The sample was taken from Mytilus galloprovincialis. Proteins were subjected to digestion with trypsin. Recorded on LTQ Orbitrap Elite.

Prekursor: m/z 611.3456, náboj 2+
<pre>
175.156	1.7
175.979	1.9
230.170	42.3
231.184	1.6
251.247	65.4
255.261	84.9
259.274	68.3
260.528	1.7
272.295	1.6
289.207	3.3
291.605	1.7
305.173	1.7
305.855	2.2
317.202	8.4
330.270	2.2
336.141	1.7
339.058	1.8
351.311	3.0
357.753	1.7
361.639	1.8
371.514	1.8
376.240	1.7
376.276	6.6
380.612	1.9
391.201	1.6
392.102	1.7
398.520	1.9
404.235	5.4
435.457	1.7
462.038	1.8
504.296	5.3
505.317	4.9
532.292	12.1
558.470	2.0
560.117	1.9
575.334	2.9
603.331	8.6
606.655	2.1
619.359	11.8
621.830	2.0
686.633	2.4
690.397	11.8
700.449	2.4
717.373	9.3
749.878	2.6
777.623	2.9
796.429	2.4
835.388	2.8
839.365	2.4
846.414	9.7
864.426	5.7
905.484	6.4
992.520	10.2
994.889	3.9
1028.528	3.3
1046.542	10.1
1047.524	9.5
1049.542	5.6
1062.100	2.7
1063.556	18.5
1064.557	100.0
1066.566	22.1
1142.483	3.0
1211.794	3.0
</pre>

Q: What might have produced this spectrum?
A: [TMT6plex]-SSQANEK[TMT6plex]
Estimated probability: 99%

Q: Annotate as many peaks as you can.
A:
230.170  tag ion
532.292  b3
619.359  y3
690.397  y4
846.414  b6
717.373  b5
603.331  b4
317.202  b1
376.276  y1
905.484  y6
404.235  b2
504.296  a3
505.317  y2
289.207  a1
575.334  a4
376.240  a2

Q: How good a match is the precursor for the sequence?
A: theoretical_mz=611.3456; error=0.0 ppm.

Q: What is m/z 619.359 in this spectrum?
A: The peak at m/z 619.359 is y3: the last 3 residues (NEK), charge 1+.